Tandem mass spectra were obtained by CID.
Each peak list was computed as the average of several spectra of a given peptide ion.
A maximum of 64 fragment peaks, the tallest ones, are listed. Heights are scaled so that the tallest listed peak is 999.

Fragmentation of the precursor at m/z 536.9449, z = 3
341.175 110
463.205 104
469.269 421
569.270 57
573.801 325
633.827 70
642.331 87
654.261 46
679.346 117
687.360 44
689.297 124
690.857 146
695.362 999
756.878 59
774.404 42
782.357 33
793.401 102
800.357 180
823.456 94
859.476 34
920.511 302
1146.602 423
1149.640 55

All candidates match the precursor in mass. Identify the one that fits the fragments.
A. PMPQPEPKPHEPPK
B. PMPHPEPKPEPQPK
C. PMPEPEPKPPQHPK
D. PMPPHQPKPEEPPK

Option B.

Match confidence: 99%
Explained peaks: 463.205 [b4] | 469.269 [y4] | 573.801 [y10²⁺] | 642.331 [y11²⁺] | 689.297 [b6] | 690.857 [y12²⁺] | 695.362 [y6] | 823.456 [y7] | 920.511 [y8] | 1146.602 [y10]